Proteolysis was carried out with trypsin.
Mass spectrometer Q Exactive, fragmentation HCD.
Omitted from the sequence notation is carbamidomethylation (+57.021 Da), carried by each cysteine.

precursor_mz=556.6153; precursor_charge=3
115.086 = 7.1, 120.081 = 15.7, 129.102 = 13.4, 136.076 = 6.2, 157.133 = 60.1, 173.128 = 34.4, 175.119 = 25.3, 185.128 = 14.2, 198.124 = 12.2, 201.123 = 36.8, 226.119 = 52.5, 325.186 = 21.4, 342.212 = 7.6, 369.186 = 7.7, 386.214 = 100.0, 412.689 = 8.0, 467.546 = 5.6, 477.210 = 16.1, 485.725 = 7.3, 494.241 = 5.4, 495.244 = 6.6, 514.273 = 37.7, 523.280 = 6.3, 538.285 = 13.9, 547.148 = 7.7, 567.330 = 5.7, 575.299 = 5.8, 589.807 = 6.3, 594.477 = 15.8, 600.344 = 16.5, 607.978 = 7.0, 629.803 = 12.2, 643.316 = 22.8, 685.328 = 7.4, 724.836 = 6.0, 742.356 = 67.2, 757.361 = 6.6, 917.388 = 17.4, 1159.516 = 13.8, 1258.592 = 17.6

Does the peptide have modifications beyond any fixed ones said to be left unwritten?
Yes; a diglycine remnant of ubiquitin on K6.

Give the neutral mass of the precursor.
Take the m/z, subtract 1.00728, multiply what remains by 3, and you get 1666.824 Da.

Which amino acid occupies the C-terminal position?
That is arginine (R).

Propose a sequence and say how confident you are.
AIPQVK(gg)CNEQPNR
Chance of being right: 99%

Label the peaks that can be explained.
175.119 is y1 +R | 386.214 is y3 +PN | 514.273 is y4 +Q | 643.316 is y5 +E | 757.361 is y6 +N | 917.388 is y7 +C | 1159.516 is y8 +K(gg) | 1258.592 is y9 +V | 629.803 is y9²⁺ | 742.356 is y11²⁺ +PQ | 495.244 is y11³⁺ | 185.128 is b2 +AI | 369.186 is y3-NH3 | 157.133 is a2 | 198.124 is internal PQ-CO | 226.119 is internal PQ | 325.186 is internal PQV | 342.212 is internal VK(gg)